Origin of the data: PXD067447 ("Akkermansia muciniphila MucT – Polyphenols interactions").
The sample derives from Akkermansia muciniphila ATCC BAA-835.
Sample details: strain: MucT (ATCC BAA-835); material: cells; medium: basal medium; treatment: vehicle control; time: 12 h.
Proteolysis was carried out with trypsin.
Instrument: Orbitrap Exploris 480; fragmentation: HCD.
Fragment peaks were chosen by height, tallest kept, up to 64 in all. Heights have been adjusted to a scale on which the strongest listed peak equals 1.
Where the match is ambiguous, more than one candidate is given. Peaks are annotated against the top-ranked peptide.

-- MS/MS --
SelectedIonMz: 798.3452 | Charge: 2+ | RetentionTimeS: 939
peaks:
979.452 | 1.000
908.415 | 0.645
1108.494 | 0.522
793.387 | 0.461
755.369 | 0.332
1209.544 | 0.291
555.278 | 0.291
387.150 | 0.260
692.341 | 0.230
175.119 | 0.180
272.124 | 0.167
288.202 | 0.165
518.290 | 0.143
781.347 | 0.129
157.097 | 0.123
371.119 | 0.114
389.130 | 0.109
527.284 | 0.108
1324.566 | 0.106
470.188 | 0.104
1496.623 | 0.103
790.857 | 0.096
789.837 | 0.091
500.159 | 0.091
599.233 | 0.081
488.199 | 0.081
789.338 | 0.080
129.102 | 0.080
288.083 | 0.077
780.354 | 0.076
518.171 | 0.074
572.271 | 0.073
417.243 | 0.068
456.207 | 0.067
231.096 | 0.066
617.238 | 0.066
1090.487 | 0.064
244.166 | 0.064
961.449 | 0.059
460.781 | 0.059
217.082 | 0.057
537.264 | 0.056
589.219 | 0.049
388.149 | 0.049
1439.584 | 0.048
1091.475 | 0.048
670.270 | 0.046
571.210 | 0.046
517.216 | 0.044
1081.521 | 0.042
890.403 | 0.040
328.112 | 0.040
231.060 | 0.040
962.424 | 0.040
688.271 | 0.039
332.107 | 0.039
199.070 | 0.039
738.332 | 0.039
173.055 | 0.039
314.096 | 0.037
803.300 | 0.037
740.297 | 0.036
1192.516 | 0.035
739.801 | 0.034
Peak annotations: y1 +R = 175.119 | y2 +I = 288.202 | y3 +E = 417.243 | y4 +T = 518.290 | y5 +C[+71.0371] = 692.341 | y6 +T = 793.387 | y7 +D = 908.415 | y8 +A = 979.452 | y9 +E = 1108.494 | y10 +T = 1209.544 | y11 +D = 1324.566 | y12 +D = 1439.584 | y13 +G = 1496.623 | b2 +VG = 157.097 | b3 +D = 272.124 | b4 +D = 387.150 | b5 +T = 488.199 | b6 +E = 617.238 | b7 +A = 688.271 | b8 +D = 803.300 | y7-H2O = 890.403 | y8-H2O = 961.449 | y8-NH3 = 962.424 | y9-H2O = 1090.487 | y9-NH3 = 1091.475 | y10-NH3 = 1192.516 | y13-H2O++ = 739.801 | y13-NH3++ = 740.297 | b5-H2O = 470.188 | b6-H2O = 599.233 | b7-H2O = 670.270 | a2 = 129.102 | prec-H2O++ = 789.338 | prec-NH3++ = 789.837 | internal GD = 173.055 | internal DT-H2O = 199.070 | internal DT = 217.082 | internal DD = 231.060 | internal TE = 231.096 | internal GDD = 288.083 | internal DDT-H2O = 314.096 | internal DDT = 332.107 | internal GDDT = 389.130
Candidate: VGDDTEADTC[+71.0371]TEIR - good
Calculated monoisotopic mass: 1594.6781 Da
Intensity explained: 76%
Cleavages seen: 13 of 13
From protein: Vitamin B12-dependent ribonucleotide reductase (Amuc_1970, B2UNR7)
Protein's organism: Akkermansia muciniphila
Measured neutral mass: 1594.676 Da
Residues the ladder does not order: none